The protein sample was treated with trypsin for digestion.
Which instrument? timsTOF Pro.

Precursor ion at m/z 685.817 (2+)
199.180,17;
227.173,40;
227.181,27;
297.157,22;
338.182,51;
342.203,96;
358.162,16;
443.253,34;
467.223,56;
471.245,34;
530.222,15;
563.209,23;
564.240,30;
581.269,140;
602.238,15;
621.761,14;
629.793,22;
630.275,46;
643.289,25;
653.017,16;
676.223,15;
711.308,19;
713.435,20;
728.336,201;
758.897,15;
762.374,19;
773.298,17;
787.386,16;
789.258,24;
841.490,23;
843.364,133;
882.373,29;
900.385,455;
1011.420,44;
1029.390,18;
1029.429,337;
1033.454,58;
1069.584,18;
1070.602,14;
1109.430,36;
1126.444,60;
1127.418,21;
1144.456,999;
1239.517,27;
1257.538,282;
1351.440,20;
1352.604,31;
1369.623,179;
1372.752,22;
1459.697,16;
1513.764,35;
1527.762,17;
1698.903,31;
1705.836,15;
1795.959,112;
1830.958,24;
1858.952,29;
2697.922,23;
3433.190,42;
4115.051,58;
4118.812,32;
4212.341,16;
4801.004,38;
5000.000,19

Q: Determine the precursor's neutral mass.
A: 1369.619 Da, which is the difference m/z − 1.00728 multiplied by 2.

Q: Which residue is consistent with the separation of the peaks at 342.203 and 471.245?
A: The two peaks differ by 129.042; this matches glutamate (E), residue mass 129.043.

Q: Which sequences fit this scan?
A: ILDEGDFNEYR
Estimated probability: 0.99

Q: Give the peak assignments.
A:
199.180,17 [a2];
227.173,40 [b2];
227.181,27 [?];
297.157,22 [?];
338.182,51 [y2];
342.203,96 [b3];
358.162,16 [internal LDE];
443.253,34 [a4];
467.223,56 [y3];
471.245,34 [b4];
530.222,15 [?];
563.209,23 [?];
564.240,30 [y4-NH3];
581.269,140 [y4];
602.238,15 [?];
621.761,14 [?];
629.793,22 [?];
630.275,46 [?];
643.289,25 [b6];
653.017,16 [?];
676.223,15 [?];
711.308,19 [y5-NH3];
713.435,20 [?];
728.336,201 [y5];
758.897,15 [?];
762.374,19 [?];
773.298,17 [?];
787.386,16 [?];
789.258,24 [?];
841.490,23 [?];
843.364,133 [y6];
882.373,29 [y7-H2O];
900.385,455 [y7];
1011.420,44 [y8-H2O];
1029.390,18 [?];
1029.429,337 [y8];
1033.454,58 [b9];
1069.584,18 [?];
1070.602,14 [?];
1109.430,36 [?];
1126.444,60 [y9-H2O];
1127.418,21 [y9-NH3];
1144.456,999 [y9];
1239.517,27 [?];
1257.538,282 [y10];
1351.440,20 [?];
1352.604,31 [?];
1369.623,179 [?];
1372.752,22 [?];
1459.697,16 [?];
1513.764,35 [?];
1527.762,17 [?];
1698.903,31 [?];
1705.836,15 [?];
1795.959,112 [?];
1830.958,24 [?];
1858.952,29 [?];
2697.922,23 [?];
3433.190,42 [?];
4115.051,58 [?];
4118.812,32 [?];
4212.341,16 [?];
4801.004,38 [?];
5000.000,19 [?]

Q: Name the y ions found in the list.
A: y2, y3, y4, y5, y6, y7, y8, y9 and y10.

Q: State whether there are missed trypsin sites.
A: Missed sites: 0.